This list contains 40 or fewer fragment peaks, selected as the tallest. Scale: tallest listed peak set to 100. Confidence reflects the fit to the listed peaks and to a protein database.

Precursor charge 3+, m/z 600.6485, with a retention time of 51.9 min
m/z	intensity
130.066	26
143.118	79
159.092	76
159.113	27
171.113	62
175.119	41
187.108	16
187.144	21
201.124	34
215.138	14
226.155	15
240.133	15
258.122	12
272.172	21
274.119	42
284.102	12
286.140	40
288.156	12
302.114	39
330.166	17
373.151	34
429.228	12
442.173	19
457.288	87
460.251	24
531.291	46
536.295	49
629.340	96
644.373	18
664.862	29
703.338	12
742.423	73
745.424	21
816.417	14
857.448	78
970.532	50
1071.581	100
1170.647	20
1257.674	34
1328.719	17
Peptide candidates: {"VADWASVTLDLGDGPKR": "99%"}
Modified residues: none | Molecular formula: C79H126N22O26 | Explained intensity: 84% | Protein's organism: Frankia alni | Neutral mass: 1798.924 Da
Assigned peaks:
y1	175.119
y4	457.288
y6	629.340
y7	742.423
y8	857.448
y8^2+	429.228
y9	970.532
y10	1071.581
y10^2+	536.295
y11	1170.647
y12	1257.674
y13	1328.719
y13^2+	664.862
b2	171.113
b3	286.140
a2	143.118
int(SV-28)	159.113
int(SV)	187.108
int(TL-28)	187.144
int(VT)	201.124
int(TL)	215.138
int(PK)	226.155
int(WA)	258.122
int(DW-28)	274.119
int(SVT)	288.156
int(DW)	302.114
int(TLD)	330.166
int(ADW)	373.151
imm W	159.092

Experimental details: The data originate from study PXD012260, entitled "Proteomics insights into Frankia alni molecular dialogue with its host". The sample was obtained from Frankia alni ACN14a. Sample conditions: strain: ACN14a. The digesting enzyme was trypsin. Which instrument? Q Exactive.